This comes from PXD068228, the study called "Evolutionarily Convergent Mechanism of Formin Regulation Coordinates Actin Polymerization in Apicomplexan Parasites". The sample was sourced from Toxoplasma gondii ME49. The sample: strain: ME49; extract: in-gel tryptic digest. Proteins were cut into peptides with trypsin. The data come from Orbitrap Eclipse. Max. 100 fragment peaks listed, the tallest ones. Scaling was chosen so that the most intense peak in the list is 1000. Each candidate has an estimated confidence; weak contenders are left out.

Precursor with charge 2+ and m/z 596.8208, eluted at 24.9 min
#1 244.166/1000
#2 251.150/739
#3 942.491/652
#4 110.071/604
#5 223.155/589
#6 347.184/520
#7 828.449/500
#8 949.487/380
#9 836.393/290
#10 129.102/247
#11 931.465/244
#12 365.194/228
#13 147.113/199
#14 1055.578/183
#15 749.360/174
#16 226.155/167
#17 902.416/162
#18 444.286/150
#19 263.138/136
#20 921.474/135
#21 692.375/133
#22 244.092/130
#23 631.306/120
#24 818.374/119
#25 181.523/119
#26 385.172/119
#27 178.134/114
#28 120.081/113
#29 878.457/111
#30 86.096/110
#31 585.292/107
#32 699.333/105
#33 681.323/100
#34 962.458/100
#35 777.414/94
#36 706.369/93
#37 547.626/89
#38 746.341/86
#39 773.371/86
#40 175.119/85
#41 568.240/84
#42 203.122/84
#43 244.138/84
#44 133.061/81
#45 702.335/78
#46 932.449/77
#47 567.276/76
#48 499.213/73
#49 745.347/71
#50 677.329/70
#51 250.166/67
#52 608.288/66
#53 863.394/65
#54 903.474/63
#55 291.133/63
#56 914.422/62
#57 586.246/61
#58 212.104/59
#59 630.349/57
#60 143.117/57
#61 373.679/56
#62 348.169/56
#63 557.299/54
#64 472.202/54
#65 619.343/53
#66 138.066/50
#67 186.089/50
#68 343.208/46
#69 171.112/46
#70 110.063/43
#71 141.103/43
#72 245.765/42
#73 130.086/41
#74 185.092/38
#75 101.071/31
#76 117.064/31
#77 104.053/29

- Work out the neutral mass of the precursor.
  (m/z − 1.00728) × 2 = 1191.627 Da.

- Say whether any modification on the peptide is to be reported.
  No modifications to list.

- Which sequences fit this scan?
  HLNPTADSLPK
Match confidence: 0.99

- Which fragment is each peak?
  86.096 [imm. L/I], 110.071 [imm. H], 129.102 [y1-H2O], 130.086 [y1-NH3], 147.113 [y1], 212.104 [int NP], 223.155 [a2], 226.155 [y2-H2O], 244.166 [y2], 251.150 [b2], 347.184 [b3-H2O], 348.169 [b3-NH3], 365.194 [b3], 385.172 [int PTAD], 444.286 [y4], 472.202 [int PTADS], 585.292 [int PTADSL], 630.349 [y6], 749.360 [b7], 818.374 [b8-H2O], 828.449 [y8], 836.393 [b8], 931.465 [b9-H2O], 932.449 [b9-NH3], 942.491 [y9], 949.487 [b9], 1055.578 [y10]

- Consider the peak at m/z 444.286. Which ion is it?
  What appears at m/z 444.286 is y4, namely the last 4 residues (SLPK), charge 1+.

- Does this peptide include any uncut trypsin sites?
  None present.

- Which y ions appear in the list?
  y1, y2, y4, y6, y8, y9 and y10.

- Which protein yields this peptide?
  Tetratricopeptide repeat-containing protein (TGME49_278630, S8EWB4), residues 227 to 237.